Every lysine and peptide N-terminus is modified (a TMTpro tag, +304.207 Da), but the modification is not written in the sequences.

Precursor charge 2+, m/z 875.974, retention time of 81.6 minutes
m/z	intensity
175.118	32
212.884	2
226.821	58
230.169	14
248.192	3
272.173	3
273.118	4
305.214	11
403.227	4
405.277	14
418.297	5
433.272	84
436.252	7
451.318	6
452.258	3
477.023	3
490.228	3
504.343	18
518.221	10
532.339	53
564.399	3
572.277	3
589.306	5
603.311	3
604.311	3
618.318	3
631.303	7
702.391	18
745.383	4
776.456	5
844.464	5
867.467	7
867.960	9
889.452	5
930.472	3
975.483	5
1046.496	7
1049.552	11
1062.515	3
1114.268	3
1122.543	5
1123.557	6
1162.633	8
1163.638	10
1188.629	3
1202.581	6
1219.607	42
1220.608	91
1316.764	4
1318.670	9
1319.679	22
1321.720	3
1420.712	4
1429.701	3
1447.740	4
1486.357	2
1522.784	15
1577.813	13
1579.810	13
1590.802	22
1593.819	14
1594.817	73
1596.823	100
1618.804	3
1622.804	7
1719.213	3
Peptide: QVPFSGEIWIDR (prob. 99%)
Calculated monoisotopic mass: 1749.9375 Da
Intensity explained: 40%
Backbone bonds with an ion: 8 of 11
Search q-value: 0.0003
Precursor neutral mass: 1749.933 Da
Interpreted peaks: y1 175.12, y3 403.23, y4 589.31, y5 702.39, y8 975.48, y9 1122.54, y10 1219.61, y11 1318.67, b1 433.27, b2 532.34, b4 776.46, b7 1049.55, b8 1162.63, y2-NH3 273.12, y4-NH3 572.28, y10-NH3 1202.58, a1 405.28, a2 504.34, parent-NH3 2+ 867.47, int PFSGE 518.22, int PFSGEI 631.30, cleaved tag 305.21, b8 iso1 1163.64

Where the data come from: enzyme=trypsin. Spectrometer: Orbitrap Fusion Lumos.